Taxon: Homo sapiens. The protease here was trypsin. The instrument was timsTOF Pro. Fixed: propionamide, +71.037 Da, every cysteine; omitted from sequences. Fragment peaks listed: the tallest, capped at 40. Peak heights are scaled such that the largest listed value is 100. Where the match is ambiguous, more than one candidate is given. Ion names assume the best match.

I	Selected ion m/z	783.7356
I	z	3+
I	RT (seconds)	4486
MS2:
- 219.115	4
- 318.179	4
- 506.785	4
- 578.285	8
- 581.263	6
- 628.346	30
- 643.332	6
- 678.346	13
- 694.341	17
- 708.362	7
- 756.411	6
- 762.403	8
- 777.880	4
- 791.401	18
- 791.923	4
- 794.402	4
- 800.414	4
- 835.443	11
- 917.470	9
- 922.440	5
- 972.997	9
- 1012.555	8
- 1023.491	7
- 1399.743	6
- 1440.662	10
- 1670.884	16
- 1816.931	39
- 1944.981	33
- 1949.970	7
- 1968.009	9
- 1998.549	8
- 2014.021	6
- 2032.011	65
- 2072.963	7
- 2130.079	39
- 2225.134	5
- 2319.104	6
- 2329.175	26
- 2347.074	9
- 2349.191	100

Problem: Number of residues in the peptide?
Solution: 22 residues.

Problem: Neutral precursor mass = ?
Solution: First m/z − 1.00728, then × 3: 2348.185 Da.

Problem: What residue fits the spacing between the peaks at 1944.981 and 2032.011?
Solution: The gap is 87.030, which matches serine (S), residue mass 87.032.

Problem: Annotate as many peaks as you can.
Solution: y5 (578.285) | y7 +LA (762.403) | y9 +HL (1012.555) | y9(2+) (506.785) | y12(2+) +DSA (643.332) | y14(2+) +LL (756.411) | y15(2+) +A (791.923) | y16(2+) +S (835.443) | y17 +M[+15.9949] (1816.931) | y18 +Q (1944.981) | y18(2+) (972.997) | y19 +S (2032.011) | b2 +FA (219.115) | b3 +V (318.179) | b15(2+) (794.402) | y19-64 (1968.009) | y19-18 (2014.021) | p (2349.191)

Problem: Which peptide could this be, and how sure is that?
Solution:
  FAVSQM[+15.9949]SALLDSAHLLASSTQR | near certain

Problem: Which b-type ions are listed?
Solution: b2, b3 and b15.

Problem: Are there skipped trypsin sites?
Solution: The peptide contains none.

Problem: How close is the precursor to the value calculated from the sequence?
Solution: The error is +2.4 ppm, given a calculated m/z of 783.7338.